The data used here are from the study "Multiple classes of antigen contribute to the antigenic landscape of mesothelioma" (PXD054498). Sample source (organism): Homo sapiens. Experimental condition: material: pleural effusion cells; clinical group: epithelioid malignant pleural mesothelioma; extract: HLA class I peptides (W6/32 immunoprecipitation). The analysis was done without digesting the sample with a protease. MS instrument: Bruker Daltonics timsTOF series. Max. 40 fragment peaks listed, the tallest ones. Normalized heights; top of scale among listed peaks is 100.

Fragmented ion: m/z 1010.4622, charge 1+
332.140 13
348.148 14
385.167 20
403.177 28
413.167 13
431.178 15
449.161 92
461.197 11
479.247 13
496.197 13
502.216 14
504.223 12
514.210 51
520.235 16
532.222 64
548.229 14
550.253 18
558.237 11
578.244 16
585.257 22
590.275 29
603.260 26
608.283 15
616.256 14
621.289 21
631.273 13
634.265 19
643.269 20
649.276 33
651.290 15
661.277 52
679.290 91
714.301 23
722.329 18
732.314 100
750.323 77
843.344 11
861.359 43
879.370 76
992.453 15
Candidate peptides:
- TETAEFAEL (prob. 99%)
Modifications: none
Molecular formula: C44H67N9O18
Matched intensity: 65%
Bonds covered: 6 of 8
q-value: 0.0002
Protein match: CAP-Gly domain-containing linker protein 1 (CLIP1, P30622)
Taxon: Homo sapiens
Peaks accounted for:
332.140 → b3
348.148 → int(AEF)
385.167 → b4-H2O
403.177 → b4
431.178 → int(ETAE)
479.247 → y4
504.223 → a5
514.210 → b5-H2O
532.222 → b5
590.275 → y5-H2O
608.283 → y5
651.290 → a6
661.277 → b6-H2O
679.290 → b6
722.329 → a7
732.314 → b7-H2O
750.323 → b7
861.359 → b8-H2O
879.370 → b8
992.453 → p-H2O